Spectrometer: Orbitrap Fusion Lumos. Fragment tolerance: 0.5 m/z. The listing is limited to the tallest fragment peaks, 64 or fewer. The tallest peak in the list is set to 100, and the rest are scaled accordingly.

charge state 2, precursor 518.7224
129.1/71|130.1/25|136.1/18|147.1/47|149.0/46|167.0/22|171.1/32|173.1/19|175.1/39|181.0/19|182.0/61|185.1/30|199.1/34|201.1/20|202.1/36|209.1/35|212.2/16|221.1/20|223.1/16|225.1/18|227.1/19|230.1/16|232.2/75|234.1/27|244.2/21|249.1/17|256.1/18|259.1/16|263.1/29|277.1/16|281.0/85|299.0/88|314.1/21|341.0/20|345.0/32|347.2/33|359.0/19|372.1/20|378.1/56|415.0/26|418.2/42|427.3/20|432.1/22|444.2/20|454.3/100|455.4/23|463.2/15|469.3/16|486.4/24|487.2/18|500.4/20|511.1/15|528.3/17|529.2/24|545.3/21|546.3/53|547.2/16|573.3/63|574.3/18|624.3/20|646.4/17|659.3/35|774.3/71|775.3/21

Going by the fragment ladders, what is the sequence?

The precursor m/z of 518.7224 at charge 2+ translates to a neutral mass of 1035.430 Da.

y fragments, read from the C-terminus, starting with one water and one proton (19.018):
y1 175.1: +156.1 = R
y2 232.2: +57.1 = G
y3 347.2: +115.0 = D
y4 418.2: +71.0 = A
y5 546.3: +128.1 = K/Q
y6 659.3: +113.0 = L/I
y7 774.3: +115.0 = D
Last y -> MH+ (whole peptide): 262.1 = possibly D + F, or D + M(+15.99), or M + M, or V + Y

b series (read from the N-terminus; start 1.007, a proton):
b2 263.1: +262.1 = possibly D + F, or D + M(+15.99), or M + M, or V + Y
b3 378.1: +115.0 = D

From these steps alone: <gap 262.1>DL(K/Q)ADGR. Mass does not tell L from I, so L stands for either.

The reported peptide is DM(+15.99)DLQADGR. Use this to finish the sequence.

The gap of 262.1 is DM(+15.99), calculated 262.062.
Calculated mass 1035.429 Da; observed 1035.430 Da.

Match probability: 99%
Peak assignments:
- 232.2: y2
- 774.3: y7
- 378.1: b3
- 546.3: y5
- 418.2: y4
- 175.1: y1
- 659.3: y6
- 347.2: y3
- 263.1: b2
- 529.2: y5-NH3
- 775.3: y7 isotope
- 528.3: y5-H2O
- 547.2: y5 isotope